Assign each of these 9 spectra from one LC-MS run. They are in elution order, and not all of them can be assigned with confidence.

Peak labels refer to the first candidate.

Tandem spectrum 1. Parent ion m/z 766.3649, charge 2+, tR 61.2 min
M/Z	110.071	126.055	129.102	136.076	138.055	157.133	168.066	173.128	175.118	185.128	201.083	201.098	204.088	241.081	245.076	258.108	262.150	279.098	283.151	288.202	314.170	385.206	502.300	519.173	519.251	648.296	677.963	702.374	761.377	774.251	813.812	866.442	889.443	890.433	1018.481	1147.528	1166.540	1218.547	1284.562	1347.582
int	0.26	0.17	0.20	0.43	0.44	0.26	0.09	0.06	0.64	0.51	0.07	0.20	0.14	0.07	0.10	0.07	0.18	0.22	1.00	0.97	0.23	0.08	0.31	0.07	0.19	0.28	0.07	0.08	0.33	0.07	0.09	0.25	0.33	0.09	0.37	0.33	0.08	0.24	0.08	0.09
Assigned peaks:
175.118 y1
185.128 b2
1018.481 y8
761.377 y6
1147.528 y9
889.443 y7
648.296 y5
157.133 a2
1218.547 y10
314.170 b3
519.251 y4
262.150 y2
1347.582 y11
385.206 b4
258.108 internal EQ
Peptide call: LAQ(deam)AEEQLEQESR
Certainty: 99%
Matched intensity: 42%
Order taken from the database: L1-A2, Q10-E11

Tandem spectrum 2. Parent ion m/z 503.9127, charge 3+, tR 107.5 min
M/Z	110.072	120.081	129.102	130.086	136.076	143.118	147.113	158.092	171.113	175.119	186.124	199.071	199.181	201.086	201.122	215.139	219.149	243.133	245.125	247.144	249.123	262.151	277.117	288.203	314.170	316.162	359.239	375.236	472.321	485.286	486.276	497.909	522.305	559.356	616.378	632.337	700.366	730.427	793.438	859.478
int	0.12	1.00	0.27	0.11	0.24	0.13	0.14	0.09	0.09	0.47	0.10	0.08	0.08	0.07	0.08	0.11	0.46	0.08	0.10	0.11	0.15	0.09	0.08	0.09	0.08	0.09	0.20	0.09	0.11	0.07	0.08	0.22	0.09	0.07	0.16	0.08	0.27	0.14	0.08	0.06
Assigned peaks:
175.119 y1
497.909 precursor-H2O 3+
359.239 y3
616.378 y6
472.321 y4
158.092 y1-NH3
288.203 y2
559.356 y5
Peptide call: ENLLEEQGSIALR, carrying a calcium ion in place of two protons (+37.947 Da) at an undetermined site
Certainty: 90%

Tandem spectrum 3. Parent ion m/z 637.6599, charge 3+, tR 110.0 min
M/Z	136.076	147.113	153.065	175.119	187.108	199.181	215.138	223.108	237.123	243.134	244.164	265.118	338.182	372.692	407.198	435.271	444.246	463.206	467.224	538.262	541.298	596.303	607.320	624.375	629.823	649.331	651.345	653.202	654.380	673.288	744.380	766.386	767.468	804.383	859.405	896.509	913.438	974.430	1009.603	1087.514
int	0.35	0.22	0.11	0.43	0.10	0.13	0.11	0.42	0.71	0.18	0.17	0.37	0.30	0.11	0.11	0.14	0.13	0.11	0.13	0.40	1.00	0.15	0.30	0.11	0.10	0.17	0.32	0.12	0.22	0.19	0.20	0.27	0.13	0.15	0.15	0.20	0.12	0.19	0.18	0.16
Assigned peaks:
175.119 y1
607.320 y5
744.380 y6
974.430 y8
649.331 y11 2+
1087.514 y9
596.303 b6-H2O
859.405 y7
435.271 y3
444.246 internal SLKD
153.065 b2-H2O
372.692 y6 2+
Peptide call: (ac)-AGSLKDPLLDDHGDFIR
Certainty: 80%
Other contenders: anything else (confidence 20%)

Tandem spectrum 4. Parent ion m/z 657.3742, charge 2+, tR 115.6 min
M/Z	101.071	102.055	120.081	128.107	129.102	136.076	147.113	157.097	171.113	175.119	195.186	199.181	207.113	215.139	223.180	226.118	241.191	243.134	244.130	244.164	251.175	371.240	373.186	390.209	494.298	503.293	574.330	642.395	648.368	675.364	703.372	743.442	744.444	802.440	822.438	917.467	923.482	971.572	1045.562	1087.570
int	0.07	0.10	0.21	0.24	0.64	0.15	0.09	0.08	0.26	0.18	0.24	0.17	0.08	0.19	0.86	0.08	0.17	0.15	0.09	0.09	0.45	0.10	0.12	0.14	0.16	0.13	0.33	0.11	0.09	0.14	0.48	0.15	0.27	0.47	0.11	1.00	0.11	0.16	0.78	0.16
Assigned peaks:
917.467 y8
1045.562 y9
703.372 y6
802.440 y7
251.175 b2-H2O
574.330 y5
128.107 a1
175.119 y1
241.191 a2
494.298 b4-H2O
390.209 y3
503.293 y4
373.186 y3-NH3
102.055 imm E
648.368 precursor-H2O 2+
244.130 internal KD
101.071 imm Q
Peptide call: (ac)-LLKDVEALSQR
Certainty: 80%
Other contenders: LLK(ac)DVEALSQR (confidence 5%); anything else (confidence 15%)
Too few site-determining ions to place the modification firmly.

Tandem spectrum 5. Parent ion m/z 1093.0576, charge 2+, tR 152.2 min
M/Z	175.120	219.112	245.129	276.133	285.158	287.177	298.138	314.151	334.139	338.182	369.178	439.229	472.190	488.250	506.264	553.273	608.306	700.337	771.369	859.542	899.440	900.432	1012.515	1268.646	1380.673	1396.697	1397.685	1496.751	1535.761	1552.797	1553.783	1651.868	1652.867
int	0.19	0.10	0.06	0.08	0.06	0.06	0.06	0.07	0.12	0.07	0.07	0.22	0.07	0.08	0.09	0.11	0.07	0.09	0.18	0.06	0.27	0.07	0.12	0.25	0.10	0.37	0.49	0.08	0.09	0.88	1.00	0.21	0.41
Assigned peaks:
1552.797 y13
1397.685 b13-NH3
1652.867 y14 isotope
1396.697 y11
899.440 y7
1268.646 y10
439.229 y3
1651.868 y14
175.120 y1
771.369 y6
1012.515 y8
334.139 b3
553.273 y4
219.112 b2
1535.761 y13-NH3
700.337 y5
900.432 b9-NH3
338.182 y2
285.158 internal GVQ
Peptide call: FAN(deam)SLVGVQQQLQAFNTYR
Certainty: 95%
Matched intensity: 69%
Order taken from the database: F1-A2, S4-L5, G7-V8

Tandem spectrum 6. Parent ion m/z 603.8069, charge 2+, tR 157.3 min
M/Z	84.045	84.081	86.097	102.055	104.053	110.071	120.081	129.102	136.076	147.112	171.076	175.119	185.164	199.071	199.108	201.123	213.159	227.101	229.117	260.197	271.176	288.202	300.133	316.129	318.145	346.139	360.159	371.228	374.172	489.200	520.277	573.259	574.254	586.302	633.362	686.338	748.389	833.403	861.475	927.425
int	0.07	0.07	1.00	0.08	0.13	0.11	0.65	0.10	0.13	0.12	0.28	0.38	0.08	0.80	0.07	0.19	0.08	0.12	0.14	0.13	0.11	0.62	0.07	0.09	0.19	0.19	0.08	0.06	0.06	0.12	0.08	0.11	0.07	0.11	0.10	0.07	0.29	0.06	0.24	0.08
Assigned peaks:
86.097 imm L/I
199.071 b2
120.081 imm F
748.389 y6
171.076 a2
861.475 y7
201.123 internal ID-CO
318.145 a3
346.139 b3
229.117 internal ID
260.197 y2
104.053 imm M
147.112 y1
489.200 internal DLME
129.102 y1-H2O
633.362 y5
520.277 y4
360.159 internal DLM
102.055 imm E
574.254 b5
84.045 imm E-H2O
84.081 imm K-NH3
371.228 y3-H2O
374.172 internal LME
Peptide call: (+26)-DGFIDLMELK
Certainty: 85%
Other contenders: anything else (confidence 15%)
Matched intensity: 70%
Order taken from the database: D1-G2, M7-E8

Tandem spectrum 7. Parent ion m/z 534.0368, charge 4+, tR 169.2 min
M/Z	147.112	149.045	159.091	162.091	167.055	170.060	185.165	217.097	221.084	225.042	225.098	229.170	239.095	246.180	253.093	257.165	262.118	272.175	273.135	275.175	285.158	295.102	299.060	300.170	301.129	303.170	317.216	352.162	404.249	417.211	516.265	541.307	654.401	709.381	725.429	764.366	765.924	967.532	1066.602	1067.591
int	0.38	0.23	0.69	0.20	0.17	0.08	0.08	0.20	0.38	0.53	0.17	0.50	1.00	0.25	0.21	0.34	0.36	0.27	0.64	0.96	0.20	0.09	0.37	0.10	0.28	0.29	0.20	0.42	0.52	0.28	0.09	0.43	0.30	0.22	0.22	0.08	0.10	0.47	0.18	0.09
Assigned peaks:
275.175 a2
159.091 imm W
273.135 internal NW-CO
404.249 y4
967.532 y9
541.307 y5
352.162 internal VDH
147.112 y1
262.118 internal FN
654.401 y6
303.170 b2
301.129 internal NW
417.211 b3
272.175 internal WI-CO
246.180 y2
725.429 y7
709.381 y13 2+
253.093 internal DH
285.158 b2-H2O
317.216 y3
1066.602 y10
225.098 internal HS
300.170 internal WI
765.924 y14 2+
Peptide call: (ac)-LFNWIVDHVNQALHSAVK
Certainty: 85%
Other contenders: anything else (confidence 15%)
Matched intensity: 65%
Order taken from the database: L1-F2, V6-H8, N10-Q11

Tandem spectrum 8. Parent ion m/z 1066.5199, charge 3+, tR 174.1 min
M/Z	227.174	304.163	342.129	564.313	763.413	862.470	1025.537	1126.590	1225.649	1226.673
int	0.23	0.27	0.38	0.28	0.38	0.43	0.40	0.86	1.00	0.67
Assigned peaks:
1225.649 y10
1126.590 y9
862.470 y7
1025.537 y8
342.129 internal PED
763.413 y6
564.313 y4
304.163 y2
227.174 b2
Peptide call: LLEPEDIM(ox)VDMPDEQSIVTYVAQFLER isolated at M+1
Certainty: 40%
Other contenders: LLEPEDIMVDM(ox)PDEQSIVTYVAQFLER isolated at M+1 (confidence 40%); anything else (confidence 20%)
Too few site-determining ions to place the modification firmly.

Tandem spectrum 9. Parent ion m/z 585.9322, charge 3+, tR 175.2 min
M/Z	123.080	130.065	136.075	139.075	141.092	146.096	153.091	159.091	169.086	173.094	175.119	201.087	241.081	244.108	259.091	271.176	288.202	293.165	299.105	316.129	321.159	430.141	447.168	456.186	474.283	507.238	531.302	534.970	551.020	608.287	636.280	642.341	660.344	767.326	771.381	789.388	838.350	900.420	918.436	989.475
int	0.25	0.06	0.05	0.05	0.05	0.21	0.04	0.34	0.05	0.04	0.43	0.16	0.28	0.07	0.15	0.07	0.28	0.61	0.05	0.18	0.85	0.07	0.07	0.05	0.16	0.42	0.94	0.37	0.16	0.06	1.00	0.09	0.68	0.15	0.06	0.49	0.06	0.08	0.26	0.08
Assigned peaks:
636.280 b4
531.302 y4
321.159 b2
660.344 y5
293.165 a2
789.388 y6
175.119 y1
507.238 b3
159.091 imm W
288.202 y2
241.081 internal EE-H2O
918.436 y7
146.096 a1
316.129 internal WE
201.087 internal AE
474.283 y3
259.091 internal EE
767.326 b5
642.341 y5-H2O
900.420 y7-H2O
989.475 y8
447.168 internal WEM
271.176 y2-NH3
244.108 internal GW
608.287 a4
771.381 y6-H2O
838.350 b6
Peptide call: (+26)-FFWEMAEEEGWIR
Certainty: 90%
Matched intensity: 86%
Order taken from the database: F1-F2

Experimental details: The origin of the sample is Mus musculus. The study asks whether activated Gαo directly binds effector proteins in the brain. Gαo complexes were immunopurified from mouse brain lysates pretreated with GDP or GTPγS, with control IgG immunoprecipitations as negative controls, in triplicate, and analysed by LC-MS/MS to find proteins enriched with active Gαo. Sample details: material: whole brain lysate immunoprecipitate; treatment: anti-Gαo IP, GDP; dose: 100 µM nucleotide; extract: gel plug in-gel tryptic digest. Cleavage enzyme: trypsin. Acquisition instrument: Q Exactive Plus.